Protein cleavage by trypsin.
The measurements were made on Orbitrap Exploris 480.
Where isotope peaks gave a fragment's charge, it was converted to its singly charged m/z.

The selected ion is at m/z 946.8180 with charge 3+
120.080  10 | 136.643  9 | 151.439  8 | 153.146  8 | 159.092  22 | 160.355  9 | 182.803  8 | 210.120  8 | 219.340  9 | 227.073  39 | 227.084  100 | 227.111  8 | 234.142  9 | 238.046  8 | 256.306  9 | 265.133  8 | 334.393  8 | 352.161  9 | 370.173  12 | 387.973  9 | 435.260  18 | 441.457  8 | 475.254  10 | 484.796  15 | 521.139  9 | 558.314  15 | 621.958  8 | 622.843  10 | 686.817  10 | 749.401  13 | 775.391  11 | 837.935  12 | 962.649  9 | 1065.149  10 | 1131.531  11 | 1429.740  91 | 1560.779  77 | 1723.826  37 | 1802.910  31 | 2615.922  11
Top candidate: [TMTpro]-IHGLSGVM[Oxidation]QGEMLEFPGNTFGLAL [85%]
Elemental formula: C121[13C]7H201N29[15N]2O37S2 | Theoretical neutral mass: 2837.4417 Da | Mass error: -3.3 ppm | Intensity explained: 43% | Bond coverage: 6 of 23 | Termini: one end was not made by the enzyme | Residues whose order the peaks leave open: I1-G6, Q9-E11, L13-E14, F15-L24
Peak annotations:
120.080  10 (Imm-F) | 136.643  9 (?) | 151.439  8 (?) | 153.146  8 (?) | 159.092  22 (?) | 160.355  9 (?) | 182.803  8 (?) | 210.120  8 (?) | 219.340  9 (?) | 227.073  39 (?) | 227.084  100 (?) | 227.111  8 (?) | 234.142  9 (?) | 238.046  8 (?) | 256.306  9 (?) | 265.133  8 (?) | 334.393  8 (?) | 352.161  9 (?) | 370.173  12 (internal-PGNT) | 387.973  9 (?) | 435.260  18 (b(6)++) | 441.457  8 (?) | 475.254  10 (?) | 484.796  15 (b(7)++) | 521.139  9 (?) | 558.314  15 (b(8)++) | 621.958  8 (?) | 622.843  10 (?) | 686.817  10 (?) | 749.401  13 (?) | 775.391  11 (y(8)-NH3+) | 837.935  12 (?) | 962.649  9 (?) | 1065.149  10 (?) | 1131.531  11 (?) | 1429.740  91 (b(11)+) | 1560.779  77 (b(12)+) | 1723.826  37 (y(16)+) | 1802.910  31 (b(14)+) | 2615.922  11 (?)